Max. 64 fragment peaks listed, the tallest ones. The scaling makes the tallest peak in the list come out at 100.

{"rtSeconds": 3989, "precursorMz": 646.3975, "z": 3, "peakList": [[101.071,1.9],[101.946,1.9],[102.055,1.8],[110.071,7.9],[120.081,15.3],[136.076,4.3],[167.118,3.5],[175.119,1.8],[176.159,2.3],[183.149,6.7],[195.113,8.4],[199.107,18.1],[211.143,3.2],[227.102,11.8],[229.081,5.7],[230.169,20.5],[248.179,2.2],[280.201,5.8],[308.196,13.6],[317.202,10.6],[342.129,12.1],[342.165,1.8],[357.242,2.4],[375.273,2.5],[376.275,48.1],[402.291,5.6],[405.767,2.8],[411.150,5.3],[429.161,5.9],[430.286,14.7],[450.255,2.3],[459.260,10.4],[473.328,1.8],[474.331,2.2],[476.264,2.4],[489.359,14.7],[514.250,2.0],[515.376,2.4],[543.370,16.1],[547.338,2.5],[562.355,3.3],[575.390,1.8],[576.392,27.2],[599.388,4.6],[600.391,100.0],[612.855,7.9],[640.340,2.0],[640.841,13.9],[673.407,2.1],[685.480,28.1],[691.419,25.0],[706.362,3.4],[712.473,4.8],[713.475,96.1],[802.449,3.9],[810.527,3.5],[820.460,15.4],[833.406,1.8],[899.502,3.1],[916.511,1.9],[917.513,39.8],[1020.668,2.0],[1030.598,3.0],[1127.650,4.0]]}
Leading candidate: [+229.1629]-SILGLPPLPEDSIK[+229.1629]
How sure: 0.99
Modified residues: a TMT 6/10/11-plex tag on the N-terminus and a TMT 6/10/11-plex tag on K14
Elemental formula: C84[13C]8H155N17[15N]2O25
Protein's organism: Homo sapiens
Precursor neutral mass: 1936.171 Da
Peak annotations: 600.391 = b4; 713.475 = b5; 376.275 = y1; 917.513 = y6; 685.480 = a5; 576.392 = y3; 691.419 = y4; 230.169 = cleaved tag; 199.107 = int PE-CO; 543.370 = b3; 820.460 = y5; 430.286 = b2; 489.359 = y2; 308.196 = int LPP; 342.129 = int PED; 227.102 = int PE; 317.202 = b1; 459.260 = y6++; 195.113 = int PP; 612.855 = y9++; 183.149 = int LP-CO; 429.161 = int PEDS; 402.291 = a2; 1127.650 = y8; 802.449 = y5-H2O; 167.118 = int PP-CO; 810.527 = b6; 211.143 = int LP; 899.502 = y6-H2O; 1030.598 = y7; 515.376 = a3; 450.255 = y6-H2O++; 673.407 = y4-H2O; 1020.668 = b8; 102.055 = imm E

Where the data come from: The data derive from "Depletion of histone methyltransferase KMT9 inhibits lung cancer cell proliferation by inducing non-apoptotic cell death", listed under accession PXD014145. Sample from Homo sapiens. Enzyme: trypsin. The fragmentation method was HCD, and the measurements were made on Q Exactive.